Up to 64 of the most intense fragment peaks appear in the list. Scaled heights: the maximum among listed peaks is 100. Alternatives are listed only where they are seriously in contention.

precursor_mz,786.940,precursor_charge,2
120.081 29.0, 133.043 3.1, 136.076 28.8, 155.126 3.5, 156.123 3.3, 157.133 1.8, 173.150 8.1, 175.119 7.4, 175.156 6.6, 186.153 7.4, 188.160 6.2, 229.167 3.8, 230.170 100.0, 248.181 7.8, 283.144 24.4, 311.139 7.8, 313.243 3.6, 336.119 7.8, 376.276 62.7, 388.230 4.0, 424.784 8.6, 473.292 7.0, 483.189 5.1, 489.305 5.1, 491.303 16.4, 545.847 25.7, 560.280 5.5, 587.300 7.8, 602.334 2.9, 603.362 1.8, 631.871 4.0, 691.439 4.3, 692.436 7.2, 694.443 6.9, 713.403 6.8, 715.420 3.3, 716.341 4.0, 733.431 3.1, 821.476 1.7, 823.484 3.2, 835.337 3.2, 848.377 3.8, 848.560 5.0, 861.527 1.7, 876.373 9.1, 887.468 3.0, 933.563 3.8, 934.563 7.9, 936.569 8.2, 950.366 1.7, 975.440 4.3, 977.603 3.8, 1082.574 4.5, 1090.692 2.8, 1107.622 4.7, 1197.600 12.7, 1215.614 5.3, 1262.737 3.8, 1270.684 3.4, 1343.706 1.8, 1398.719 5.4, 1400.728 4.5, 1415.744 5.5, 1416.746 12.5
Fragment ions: {"120.08": "immonium F", "136.08": "immonium Y", "230.17": "whole tag", "283.14": "a2", "311.14": "b2", "336.12": "internal-YGD", "376.28": "y1", "473.29": "y2-H2O", "483.19": "b4", "489.31": "y4²⁺", "491.30": "y2", "545.85": "y5²⁺", "602.33": "internal-EK(tmt)D", "603.36": "y6²⁺", "631.87": "y7²⁺", "713.40": "y8²⁺", "715.42": "internal-DLEK(tmt)", "848.56": "y3", "977.60": "y4", "1082.57": "b7", "1090.69": "y5", "1197.60": "b8", "1262.74": "y7"}
Possible peptides:
#1 FYGDLEK(tmt)DK(tmt): confident
Bond coverage: 8 of 8

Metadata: Biological source: Mus musculus. Conditions of this sample: material: liver. Proteins were digested with trypsin. Mass spectrometer used: Q Exactive HF.